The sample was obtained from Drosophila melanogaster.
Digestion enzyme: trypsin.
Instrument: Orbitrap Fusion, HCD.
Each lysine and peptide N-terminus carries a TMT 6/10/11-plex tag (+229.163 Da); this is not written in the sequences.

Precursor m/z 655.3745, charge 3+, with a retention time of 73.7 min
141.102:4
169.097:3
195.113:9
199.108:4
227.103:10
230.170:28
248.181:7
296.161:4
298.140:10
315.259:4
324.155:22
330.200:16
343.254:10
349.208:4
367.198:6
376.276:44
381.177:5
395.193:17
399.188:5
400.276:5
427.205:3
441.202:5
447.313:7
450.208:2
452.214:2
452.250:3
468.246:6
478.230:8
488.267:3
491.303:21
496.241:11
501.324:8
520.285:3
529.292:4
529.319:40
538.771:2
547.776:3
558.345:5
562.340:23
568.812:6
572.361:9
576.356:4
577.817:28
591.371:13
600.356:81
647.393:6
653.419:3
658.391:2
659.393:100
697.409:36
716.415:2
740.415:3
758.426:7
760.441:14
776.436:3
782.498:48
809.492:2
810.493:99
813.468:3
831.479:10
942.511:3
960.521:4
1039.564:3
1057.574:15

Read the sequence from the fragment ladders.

The uncharged mass of the precursor at m/z 655.3745 (3+) is 1963.102 Da.

The y ladder begins at 19.018 (water plus a proton) and is read from the C-terminus:
y1 376.276: +357.258 = K(+229.16)
y2 491.303: +115.027 = D
y3 562.340: +71.037 = A
y4 659.393: +97.053 = P
y5 760.441: +101.048 = T
y6 831.479: +71.038 = A
y7 960.521: +129.042 = E
y8 1057.574: +97.053 = P
From the last y ion to the intact peptide (MH+): 906.53 = residues left unassigned

Take a proton (1.007) as the start and read the b series from the N-terminus:
b1 343.254: +342.247 = L/I with the terminal +229.16
b2 400.276: +57.022 = G
b3 529.319: +129.043 = E
b4 600.356: +71.037 = A
b5 697.409: +97.053 = P
b6 810.493: +113.084 = L/I

Given the precursor mass, the b ion at 810.493 and the y ion at 1057.574 break bonds that are 97.05 apart: P

The matching sequence is LGEAPLPPEATPADK, which has a calculated mass of 1963.103 Da. Telling L from I takes more than these masses.

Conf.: near certain, 99%
Peak assignments:
mz,ion
141.102,int(AP-CO)
169.097,int(AP)
195.113,int(PP)
199.108,int(TP)
227.103,int(PE)
230.170,cleaved tag
298.140,int(EAP)
315.259,a1
324.155,int(PPE)
330.200,y4++
343.254,b1
376.276,y1
395.193,int(PPEA)
399.188,int(PEAT)
400.276,b2
491.303,y2
496.241,int(PPEAT)
501.324,a3
520.285,y8-H2O++
529.292,y8++
529.319,b3
562.340,y3
568.812,y9-H2O++
572.361,a4
577.817,y9++
600.356,b4
659.393,y4
697.409,b5
760.441,y5
782.498,a6
810.493,b6
813.468,y6-H2O
831.479,y6
942.511,y7-H2O
960.521,y7
1039.564,y8-H2O
1057.574,y8